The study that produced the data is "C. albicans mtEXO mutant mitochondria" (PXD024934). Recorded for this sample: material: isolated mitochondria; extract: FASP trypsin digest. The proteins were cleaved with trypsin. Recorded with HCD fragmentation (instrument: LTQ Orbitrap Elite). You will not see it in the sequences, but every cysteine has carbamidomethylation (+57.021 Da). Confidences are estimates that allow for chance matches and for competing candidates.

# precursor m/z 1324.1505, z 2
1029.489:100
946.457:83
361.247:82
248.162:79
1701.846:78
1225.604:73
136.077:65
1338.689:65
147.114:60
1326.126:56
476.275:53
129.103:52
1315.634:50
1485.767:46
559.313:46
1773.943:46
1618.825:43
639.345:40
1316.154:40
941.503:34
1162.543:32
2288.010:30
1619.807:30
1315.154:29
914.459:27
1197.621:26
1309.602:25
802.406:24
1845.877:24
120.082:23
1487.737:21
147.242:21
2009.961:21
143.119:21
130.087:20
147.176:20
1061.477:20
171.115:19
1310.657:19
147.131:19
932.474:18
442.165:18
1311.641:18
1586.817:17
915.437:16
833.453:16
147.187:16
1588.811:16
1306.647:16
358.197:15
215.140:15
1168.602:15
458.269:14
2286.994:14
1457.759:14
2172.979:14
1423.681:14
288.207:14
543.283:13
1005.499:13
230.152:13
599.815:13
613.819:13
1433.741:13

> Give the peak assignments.
120.082 imm F, 129.103 y1-H2O, 130.087 y1-NH3, 136.077 imm Y, 143.119 a2, 147.114 y1, 171.115 b2, 215.140 internal LT, 230.152 y2-H2O, 248.162 y2, 361.247 y3, 442.165 internal YYD, 458.269 y4-H2O, 476.275 y4, 639.345 y5, 802.406 y6, 914.459 b8, 946.457 y8, 1029.489 b9, 1061.477 y9, 1162.543 y10, 1197.621 a11, 1225.604 b11, 1309.602 y11, 1315.154 p-H2O++, 1315.634 p-NH3++, 1338.689 b12, 1457.759 a13, 1485.767 b13, 1586.817 b14, 1618.825 y14, 1701.846 b15, 1845.877 b17

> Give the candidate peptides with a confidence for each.
1. GLAQQMERDPVLFTDGSYYDLTK, firm

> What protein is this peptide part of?
Acyl-coenzyme A oxidase (POX1-3, Q5AJD9), residues 50 to 72.

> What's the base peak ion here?
m/z 1029.489 is identified as b9, representing the first 9 residues (GLAQQMERD), charge 1+.